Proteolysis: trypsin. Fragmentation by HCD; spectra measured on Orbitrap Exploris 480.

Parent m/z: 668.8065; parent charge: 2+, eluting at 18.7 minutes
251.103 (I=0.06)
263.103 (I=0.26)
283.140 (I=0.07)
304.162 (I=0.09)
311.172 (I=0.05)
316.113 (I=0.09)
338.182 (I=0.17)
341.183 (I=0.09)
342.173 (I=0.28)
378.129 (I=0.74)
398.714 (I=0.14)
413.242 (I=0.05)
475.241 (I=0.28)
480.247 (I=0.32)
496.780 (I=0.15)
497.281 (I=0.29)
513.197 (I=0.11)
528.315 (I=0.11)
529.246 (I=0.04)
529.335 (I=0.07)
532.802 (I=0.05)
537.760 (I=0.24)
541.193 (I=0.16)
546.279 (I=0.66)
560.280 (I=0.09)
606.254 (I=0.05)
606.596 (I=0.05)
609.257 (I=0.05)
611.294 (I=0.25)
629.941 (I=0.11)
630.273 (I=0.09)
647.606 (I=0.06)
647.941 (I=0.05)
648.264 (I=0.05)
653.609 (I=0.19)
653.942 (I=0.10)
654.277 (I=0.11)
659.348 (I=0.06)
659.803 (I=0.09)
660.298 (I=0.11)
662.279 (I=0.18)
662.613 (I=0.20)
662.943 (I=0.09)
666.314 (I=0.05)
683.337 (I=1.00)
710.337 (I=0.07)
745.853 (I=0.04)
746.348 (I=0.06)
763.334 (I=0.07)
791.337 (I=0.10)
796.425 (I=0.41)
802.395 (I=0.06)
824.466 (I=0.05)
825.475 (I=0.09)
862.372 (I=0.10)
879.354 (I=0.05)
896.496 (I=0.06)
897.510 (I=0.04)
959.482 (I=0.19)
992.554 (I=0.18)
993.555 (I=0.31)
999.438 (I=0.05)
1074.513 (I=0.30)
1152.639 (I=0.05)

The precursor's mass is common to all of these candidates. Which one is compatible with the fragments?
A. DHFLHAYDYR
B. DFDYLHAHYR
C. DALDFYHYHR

(B)
b and y ions matched: 3 for A, 19 for B and 3 for C.

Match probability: 99%
Labelled peaks:
- y5, 683.337
- b3, 378.129
- y4, 546.279
- y6, 796.425
- y7²⁺, 480.247
- y8, 1074.513
- y3, 475.241
- y5²⁺, 342.173
- b2, 263.103
- y9²⁺, 611.294
- y8²⁺, 537.760
- y7, 959.482
- y2, 338.182
- b4, 541.193
- y6²⁺, 398.714
- a4, 513.197
- b5, 654.277
- p-NH3²⁺, 660.298
- b6, 791.337
- b7, 862.372
- p-H2O²⁺, 659.803
- b8, 999.438
- y5-NH3, 666.314